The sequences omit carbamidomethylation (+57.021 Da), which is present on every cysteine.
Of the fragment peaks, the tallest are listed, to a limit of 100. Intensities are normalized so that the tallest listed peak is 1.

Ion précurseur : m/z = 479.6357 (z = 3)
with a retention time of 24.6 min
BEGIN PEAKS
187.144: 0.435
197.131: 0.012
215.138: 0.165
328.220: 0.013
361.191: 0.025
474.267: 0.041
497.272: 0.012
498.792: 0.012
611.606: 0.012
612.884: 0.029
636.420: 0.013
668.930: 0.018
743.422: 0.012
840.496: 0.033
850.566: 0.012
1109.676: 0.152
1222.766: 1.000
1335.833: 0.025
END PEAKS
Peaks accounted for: y4 at 474.27 | y8 at 840.50 | y9^2 +R at 498.79 | y10 +I at 1109.68 | y11 +I at 1222.77 | y12 +I at 1335.83 | b2 +TI at 215.14 | b3 +I at 328.22 | b8 at 850.57 | b2-H2O at 197.13 | a2 at 187.14
ID: TIIIRPGVLLGER
Confidence in the match: 99%
Modifications: none; Molecular formula: C65H117N19O17; Monoisotopic mass: 1435.8875 Da; Precursor mass error: -1.5 ppm; Share of listed intensity explained: 94%; Cleavages seen: 7 of 12; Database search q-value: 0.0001; Neutral mass: 1435.885 Da; Residues the ladder does not order: P6-V8, L10-R13

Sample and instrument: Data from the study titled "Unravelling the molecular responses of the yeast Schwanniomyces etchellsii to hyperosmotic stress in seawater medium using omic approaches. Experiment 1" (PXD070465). Sample details: organism: Schwanniomyces etchellsii; strain: CECT 11406; material: yeast cells. Protease for the digest: trypsin. The measurements were made on TripleTOF 6600+.